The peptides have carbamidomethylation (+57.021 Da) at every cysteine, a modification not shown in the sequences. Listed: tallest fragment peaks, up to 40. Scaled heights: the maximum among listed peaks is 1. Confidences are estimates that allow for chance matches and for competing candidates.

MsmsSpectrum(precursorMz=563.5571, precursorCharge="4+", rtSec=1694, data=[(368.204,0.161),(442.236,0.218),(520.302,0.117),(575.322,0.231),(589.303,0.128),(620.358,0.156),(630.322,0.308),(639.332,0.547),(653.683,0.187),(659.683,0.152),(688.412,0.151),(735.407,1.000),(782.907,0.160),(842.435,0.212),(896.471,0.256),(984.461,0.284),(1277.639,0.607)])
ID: FKALDLASKPEGTGTPTKDFK (confidence 90%)
Calculated mass: 2250.1896 Da | Precursor mass error: +4.3 ppm | Intensity explained: 70% | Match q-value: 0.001 | Observed mass: 2250.199 Da | Stretches of unproven order: F1-L4, A7-K9, P10-T15, P16-K21
Assigned peaks: y6(2+) = 368.204, b5 = 575.322, internal-PTKDF = 589.303, y12-H2O(2+) = 630.322, y12(2+) = 639.332, b6 = 688.412, y6 = 735.407, y17(2+) = 896.471, y12 = 1277.639

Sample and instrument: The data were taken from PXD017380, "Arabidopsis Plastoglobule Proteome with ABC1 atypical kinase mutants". Taxonomy: Arabidopsis thaliana. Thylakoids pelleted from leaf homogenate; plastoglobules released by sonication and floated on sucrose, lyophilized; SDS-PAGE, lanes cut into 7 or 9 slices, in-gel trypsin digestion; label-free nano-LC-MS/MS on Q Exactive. Digestion: trypsin. Mass spectrometer used: Q Exactive.